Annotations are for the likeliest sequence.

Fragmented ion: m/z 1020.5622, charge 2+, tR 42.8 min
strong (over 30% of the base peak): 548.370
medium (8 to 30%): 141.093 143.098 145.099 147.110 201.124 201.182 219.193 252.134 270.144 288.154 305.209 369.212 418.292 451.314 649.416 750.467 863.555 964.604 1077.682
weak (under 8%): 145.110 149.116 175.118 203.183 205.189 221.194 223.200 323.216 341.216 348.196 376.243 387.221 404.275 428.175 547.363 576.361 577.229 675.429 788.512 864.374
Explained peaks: y1 +K[+304.2054] (451.314), y2 +P (548.370), y3 +T (649.416), y4 +T (750.467), y5 +I (863.555), y6 +T (964.604), y7 +L (1077.682), b2 +VT (201.124), b3 +S (288.154), b4 +V (387.221), b9 (864.374), b3-18 (270.144), b4-18 (369.212)
Proposed sequence: VTSVMSSDGVLTITTPK[+304.2054]
Confidence: 0.99
Protein: SHSP domain-containing protein (C7M84_019848, A0A3R7NMZ6)
Organism: Penaeus vannamei

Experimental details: Source species: Penaeus vannamei. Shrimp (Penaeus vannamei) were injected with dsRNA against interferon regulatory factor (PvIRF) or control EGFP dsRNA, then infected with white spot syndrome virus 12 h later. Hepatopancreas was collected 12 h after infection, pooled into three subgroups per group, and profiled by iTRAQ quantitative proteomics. Conditions of this sample: material: hepatopancreas; treatment: white spot syndrome virus infection; time: 12 h post infection. The digestion used trypsin. These spectra were measured on Q Exactive HF.